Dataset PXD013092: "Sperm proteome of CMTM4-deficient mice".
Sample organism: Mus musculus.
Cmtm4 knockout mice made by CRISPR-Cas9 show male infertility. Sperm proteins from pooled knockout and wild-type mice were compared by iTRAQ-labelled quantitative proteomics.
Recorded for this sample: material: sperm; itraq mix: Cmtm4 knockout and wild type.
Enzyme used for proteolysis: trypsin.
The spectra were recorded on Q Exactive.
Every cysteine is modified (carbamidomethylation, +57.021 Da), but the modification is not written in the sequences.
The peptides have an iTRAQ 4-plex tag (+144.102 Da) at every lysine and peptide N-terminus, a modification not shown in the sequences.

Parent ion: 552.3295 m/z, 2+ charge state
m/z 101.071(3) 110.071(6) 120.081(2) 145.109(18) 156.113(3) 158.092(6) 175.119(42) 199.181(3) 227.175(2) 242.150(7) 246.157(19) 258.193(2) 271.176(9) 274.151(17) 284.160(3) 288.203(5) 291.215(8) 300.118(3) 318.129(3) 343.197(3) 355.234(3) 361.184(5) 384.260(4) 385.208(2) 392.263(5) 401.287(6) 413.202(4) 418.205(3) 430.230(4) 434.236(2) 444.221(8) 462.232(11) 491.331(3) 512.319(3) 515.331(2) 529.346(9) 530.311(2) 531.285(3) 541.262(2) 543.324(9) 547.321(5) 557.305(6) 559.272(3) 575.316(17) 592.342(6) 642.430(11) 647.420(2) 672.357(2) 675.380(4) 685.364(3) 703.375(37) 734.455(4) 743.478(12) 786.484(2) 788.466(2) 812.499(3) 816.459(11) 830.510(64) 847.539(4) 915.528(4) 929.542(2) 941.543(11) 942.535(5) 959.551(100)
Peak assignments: 101.071: immonium Q, 145.109: tag ion, 158.092: y(1)-NH3, 175.119: y(1), 199.181: LI-CO internal, 227.175: LI internal, 242.150: LQ internal, 246.157: a(1), 271.176: y(2)-NH3, 274.151: b(1), 288.203: y(2), 343.197: TLQ internal, 355.234: LQL internal, 361.184: b(2), 384.260: y(3)-NH3, 401.287: y(3), 430.230: STLQ internal, 434.236: a(3), 444.221: b(3)-H2O, 462.232: b(3), 512.319: y(4)-NH3, 529.346: y(4), 543.324: parent-H2O++, 547.321: a(4), 557.305: b(4)-H2O, 575.316: b(4), 642.430: y(5), 675.380: a(5), 685.364: b(5)-H2O, 703.375: b(5), 743.478: y(6), 788.466: a(6), 812.499: y(7)-H2O, 816.459: b(6), 830.510: y(7), 929.542: b(7)
Proposed sequence: ESTLQLIR (prob. 0.99)
PTMs: only the fixed ones
Matched intensity: 66%
Protein's organism: Mus musculus
Precursor neutral mass: 1102.644 Da